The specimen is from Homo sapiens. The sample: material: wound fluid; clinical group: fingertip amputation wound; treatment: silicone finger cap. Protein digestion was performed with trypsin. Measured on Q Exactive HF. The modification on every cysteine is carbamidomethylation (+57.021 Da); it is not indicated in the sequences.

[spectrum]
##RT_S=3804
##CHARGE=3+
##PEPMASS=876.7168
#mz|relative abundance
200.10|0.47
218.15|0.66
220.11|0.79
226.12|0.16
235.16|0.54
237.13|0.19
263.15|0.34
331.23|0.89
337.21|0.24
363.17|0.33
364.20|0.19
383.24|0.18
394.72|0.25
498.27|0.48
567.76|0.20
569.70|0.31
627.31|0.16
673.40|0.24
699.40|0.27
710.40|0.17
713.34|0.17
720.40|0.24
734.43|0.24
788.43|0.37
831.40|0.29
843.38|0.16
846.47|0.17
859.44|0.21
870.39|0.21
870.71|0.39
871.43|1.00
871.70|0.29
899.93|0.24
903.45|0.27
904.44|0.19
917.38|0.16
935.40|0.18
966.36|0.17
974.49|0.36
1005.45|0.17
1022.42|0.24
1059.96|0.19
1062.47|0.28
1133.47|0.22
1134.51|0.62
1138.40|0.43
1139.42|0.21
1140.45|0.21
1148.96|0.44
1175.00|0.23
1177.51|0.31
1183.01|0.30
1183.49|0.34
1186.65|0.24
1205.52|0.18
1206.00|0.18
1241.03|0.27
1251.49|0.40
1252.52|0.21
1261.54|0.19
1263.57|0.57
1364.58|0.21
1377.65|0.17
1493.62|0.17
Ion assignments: -
Best candidate: none found